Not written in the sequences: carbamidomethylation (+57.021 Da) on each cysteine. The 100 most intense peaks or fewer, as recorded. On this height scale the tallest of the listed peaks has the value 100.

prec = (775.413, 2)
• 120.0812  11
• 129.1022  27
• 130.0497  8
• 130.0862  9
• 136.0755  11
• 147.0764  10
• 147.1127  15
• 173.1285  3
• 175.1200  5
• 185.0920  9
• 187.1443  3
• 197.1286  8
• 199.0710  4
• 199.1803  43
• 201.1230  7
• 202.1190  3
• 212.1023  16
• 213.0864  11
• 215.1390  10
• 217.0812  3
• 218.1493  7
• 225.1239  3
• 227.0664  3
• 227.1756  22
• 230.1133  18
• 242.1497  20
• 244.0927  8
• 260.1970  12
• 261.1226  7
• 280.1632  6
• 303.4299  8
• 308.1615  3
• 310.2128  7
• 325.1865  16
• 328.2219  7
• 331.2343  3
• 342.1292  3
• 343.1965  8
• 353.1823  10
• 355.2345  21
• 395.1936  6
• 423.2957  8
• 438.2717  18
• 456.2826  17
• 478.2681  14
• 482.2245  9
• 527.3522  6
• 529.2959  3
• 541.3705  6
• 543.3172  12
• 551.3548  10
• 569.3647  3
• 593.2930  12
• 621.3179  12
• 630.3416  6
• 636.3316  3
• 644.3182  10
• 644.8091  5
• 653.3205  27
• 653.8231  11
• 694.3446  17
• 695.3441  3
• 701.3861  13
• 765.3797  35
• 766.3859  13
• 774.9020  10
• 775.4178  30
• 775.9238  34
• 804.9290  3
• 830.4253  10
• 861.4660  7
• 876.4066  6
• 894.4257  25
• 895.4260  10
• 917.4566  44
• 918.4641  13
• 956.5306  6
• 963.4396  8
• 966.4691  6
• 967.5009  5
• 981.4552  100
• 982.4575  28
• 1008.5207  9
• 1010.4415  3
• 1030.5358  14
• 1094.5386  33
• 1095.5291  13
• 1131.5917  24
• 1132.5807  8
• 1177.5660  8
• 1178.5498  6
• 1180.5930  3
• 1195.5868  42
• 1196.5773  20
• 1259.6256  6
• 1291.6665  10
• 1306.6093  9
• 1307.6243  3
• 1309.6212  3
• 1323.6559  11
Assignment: LLQTLSEATDM[+15.9949]LAK
Conf.: 0.99
Modifications: oxidation on M11; Intensity explained: 69%; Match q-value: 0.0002; Order not shown by the fragments: none
Interpreted peaks: 981.4552: y9; 917.4566: y9-64; 199.1803: a2; 1195.5868: y11; 765.3797: y7; 1094.5386: y10; 982.4575: y9 M+1; 129.1022: y1-18; 653.3205: y12-18^2; 894.4257: y8; 1131.5917: y11-64; 227.1756: b2; 355.2345: b3; 242.1497: internal LQ; 230.1133: internal QT; 438.2717: b4-18; 694.3446: y6; 456.2826: b4; 212.1023: internal QT-18; 325.1865: internal LQT-18; 147.1127: y1; 1030.5358: y10-64; 478.2681: y4; 701.3861: y7-64; 766.3859: y7 M+1; 918.4641: y9-64 M+1; 593.2930: y5; 653.8231: y12-18^2 M+1; 1323.6559: y12; 215.1390: internal TL; 830.4253: y8-64; 895.4260: y8 M+1; 551.3548: b5-18; 130.0862: y1-17; 482.2245: y9-18^2; 1306.6093: y12-17; 1177.5660: y11-18; 343.1965: internal LQT; 197.1286: internal TL-18; 963.4396: y9-18; 218.1493: y2; 201.1230: y2-17; 630.3416: y6-64; 1178.5498: y11-17; 876.4066: y8-18; 541.3705: a5; 199.0710: internal SE-18; 331.2343: y3; 695.3441: y6 M+1; 569.3647: b5; 202.1190: internal QT-28; 529.2959: y5-64; 217.0812: internal SE; 187.1443: internal TL-28

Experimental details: Digestion of the proteins employed trypsin. The experiment used HCD for fragmentation.